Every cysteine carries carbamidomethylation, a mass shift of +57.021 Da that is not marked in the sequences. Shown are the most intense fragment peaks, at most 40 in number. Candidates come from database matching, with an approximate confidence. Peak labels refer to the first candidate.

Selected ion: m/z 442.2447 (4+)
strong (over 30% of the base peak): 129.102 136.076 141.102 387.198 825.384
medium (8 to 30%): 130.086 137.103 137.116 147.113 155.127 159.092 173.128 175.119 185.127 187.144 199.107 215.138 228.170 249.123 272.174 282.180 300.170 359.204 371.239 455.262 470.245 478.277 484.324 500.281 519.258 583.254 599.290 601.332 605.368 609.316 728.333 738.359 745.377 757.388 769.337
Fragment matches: 175.12 y1+, 470.25 y4+, 599.29 y5+, 728.33 y6+, 825.38 y7+, 387.20 b3+, 500.28 b4+, 601.33 b5+, 359.20 a3+
Candidate: RTEITIVKPQ[+0.9840]ESAHR
Match confidence: 0.99
Alternative assignments: nothing close
PTMs: deamidation on Q10; Calculated monoisotopic mass: 1764.9482 Da; Backbone bonds with an ion: 8 of 14; Source protein: Septin-9 (SEPTIN9, Q9UHD8); Species: Homo sapiens; Precursor neutral mass: 1764.950 Da

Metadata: Sample: Homo sapiens. Sample details: method: SILAC spike-in standard, Q Exactive LC-MS/MS. The proteins had been digested by trypsin. Dissociation method: HCD.